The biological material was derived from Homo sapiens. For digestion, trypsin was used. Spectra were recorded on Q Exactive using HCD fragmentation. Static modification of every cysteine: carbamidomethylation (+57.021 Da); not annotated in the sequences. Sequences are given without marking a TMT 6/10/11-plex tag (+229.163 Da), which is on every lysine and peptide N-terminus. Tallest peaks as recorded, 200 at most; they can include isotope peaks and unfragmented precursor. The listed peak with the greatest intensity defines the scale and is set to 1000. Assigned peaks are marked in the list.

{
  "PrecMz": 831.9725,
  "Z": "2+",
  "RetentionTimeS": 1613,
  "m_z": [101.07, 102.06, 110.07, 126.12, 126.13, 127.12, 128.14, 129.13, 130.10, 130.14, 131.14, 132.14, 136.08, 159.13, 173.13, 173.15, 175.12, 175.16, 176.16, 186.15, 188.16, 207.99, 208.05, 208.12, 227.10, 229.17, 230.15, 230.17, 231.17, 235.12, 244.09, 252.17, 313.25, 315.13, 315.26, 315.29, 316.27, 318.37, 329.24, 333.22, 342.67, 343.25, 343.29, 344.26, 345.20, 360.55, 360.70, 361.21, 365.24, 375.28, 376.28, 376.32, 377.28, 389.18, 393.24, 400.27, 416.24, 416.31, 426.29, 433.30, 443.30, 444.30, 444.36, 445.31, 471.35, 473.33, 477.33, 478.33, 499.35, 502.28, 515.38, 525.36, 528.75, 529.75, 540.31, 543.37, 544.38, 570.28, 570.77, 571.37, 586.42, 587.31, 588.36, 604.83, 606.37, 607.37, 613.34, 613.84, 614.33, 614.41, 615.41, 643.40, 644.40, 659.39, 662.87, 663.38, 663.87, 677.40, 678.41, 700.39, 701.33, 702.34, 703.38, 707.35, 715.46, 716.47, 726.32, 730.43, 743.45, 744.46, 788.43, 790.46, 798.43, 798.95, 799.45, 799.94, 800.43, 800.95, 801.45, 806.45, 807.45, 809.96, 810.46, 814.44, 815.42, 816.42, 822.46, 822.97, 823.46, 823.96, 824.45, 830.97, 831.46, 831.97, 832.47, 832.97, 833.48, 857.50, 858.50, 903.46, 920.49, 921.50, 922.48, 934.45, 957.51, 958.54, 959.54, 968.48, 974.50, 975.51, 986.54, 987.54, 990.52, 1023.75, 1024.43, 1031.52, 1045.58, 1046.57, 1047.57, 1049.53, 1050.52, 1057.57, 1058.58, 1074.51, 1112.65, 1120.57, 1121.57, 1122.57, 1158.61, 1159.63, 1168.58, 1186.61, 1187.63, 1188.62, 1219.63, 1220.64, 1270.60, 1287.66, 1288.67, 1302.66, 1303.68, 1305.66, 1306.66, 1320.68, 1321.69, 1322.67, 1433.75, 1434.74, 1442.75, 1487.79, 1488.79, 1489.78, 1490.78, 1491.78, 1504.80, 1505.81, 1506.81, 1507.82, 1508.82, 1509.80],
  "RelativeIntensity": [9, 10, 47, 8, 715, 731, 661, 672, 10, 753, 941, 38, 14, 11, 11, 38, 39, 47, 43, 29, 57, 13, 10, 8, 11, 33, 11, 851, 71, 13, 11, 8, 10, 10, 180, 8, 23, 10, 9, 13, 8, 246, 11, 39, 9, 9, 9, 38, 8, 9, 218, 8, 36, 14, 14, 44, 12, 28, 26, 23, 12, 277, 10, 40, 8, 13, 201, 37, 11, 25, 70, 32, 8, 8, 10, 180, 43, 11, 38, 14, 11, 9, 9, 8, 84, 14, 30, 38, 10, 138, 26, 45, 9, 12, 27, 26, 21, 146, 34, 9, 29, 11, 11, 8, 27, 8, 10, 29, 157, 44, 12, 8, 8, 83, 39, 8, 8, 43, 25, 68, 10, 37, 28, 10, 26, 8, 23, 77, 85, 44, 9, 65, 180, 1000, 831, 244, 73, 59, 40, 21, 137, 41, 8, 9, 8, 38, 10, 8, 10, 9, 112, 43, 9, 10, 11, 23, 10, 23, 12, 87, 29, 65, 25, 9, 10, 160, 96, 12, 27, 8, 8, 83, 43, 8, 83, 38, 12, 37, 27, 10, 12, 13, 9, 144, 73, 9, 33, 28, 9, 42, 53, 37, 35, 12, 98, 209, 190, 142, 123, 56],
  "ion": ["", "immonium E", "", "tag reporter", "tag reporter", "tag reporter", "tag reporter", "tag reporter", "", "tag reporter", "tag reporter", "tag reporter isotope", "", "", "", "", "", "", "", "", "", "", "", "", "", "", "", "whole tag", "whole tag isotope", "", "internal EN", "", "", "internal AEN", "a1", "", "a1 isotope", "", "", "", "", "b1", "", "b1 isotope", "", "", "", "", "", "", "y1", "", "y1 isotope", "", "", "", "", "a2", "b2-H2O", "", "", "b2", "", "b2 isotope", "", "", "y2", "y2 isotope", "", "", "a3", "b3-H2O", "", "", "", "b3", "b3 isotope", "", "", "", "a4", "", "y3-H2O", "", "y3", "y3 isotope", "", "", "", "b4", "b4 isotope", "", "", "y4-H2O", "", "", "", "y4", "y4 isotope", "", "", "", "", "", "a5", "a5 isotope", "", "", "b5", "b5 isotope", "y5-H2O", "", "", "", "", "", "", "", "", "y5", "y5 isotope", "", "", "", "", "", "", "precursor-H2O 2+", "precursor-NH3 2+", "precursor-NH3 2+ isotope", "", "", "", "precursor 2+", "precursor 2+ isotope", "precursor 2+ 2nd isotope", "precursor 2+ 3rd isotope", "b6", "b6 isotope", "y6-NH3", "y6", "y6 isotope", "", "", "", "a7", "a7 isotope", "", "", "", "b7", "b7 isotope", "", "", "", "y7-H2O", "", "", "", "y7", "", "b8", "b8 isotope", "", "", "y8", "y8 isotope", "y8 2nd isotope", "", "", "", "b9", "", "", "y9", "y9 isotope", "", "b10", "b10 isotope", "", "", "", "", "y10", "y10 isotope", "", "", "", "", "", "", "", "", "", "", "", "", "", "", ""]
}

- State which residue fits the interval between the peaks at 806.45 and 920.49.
  Spacing 114.04 -> asparagine (N), residue mass 114.04.

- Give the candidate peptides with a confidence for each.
  1. LTVAENEAETK, probability 99%

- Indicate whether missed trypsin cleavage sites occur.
  Count: 0.

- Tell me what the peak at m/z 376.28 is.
  It is y1 at m/z 376.28: the last residue (K), charge 1+.